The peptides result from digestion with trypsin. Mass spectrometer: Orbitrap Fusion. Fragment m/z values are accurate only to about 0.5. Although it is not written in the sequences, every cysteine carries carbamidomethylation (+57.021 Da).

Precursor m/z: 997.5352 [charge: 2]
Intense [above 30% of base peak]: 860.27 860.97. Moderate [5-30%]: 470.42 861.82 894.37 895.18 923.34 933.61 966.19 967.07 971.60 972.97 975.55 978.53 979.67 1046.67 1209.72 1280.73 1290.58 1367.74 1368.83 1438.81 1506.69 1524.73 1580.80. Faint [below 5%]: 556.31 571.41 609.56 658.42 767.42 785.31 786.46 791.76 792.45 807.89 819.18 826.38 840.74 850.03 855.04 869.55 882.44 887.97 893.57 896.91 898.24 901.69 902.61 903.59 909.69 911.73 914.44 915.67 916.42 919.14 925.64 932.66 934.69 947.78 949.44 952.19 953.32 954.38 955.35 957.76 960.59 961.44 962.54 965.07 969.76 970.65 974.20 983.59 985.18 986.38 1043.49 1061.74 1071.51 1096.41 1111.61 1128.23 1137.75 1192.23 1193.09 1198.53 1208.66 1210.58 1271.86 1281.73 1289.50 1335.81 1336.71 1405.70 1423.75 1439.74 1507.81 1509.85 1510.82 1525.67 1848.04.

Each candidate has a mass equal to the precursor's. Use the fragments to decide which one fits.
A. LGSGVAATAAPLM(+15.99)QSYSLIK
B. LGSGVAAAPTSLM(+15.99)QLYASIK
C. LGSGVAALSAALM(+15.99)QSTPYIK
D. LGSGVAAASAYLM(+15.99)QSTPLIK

The answer is D. The b and y ion matches total 8 for A, 8 for B, 9 for C and 21 for D.

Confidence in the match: 0.99
Annotated peaks: y4 at 470.42, y5 at 571.41, y6 at 658.42, y7 at 786.46, y8 at 933.61, y9 at 1046.67, y10 at 1209.72, y11 at 1280.73, y12 at 1367.74, y13 at 1438.81, y14 at 1509.85, y15 at 1580.80, b7 at 556.31, b12 at 1061.74, b13 at 1208.66, b14 at 1336.71, b15 at 1423.75, b16 at 1524.73, b19 at 1848.04, y17-H2O^2+ at 860.27, b10-H2O at 767.42, b15-H2O at 1405.70, b16-H2O at 1506.69, y8 isotope at 934.69, y10 isotope at 1210.58, y11 isotope at 1281.73, y12 isotope at 1368.83, y13 isotope at 1439.74, y14 isotope at 1510.82, b16 isotope at 1525.67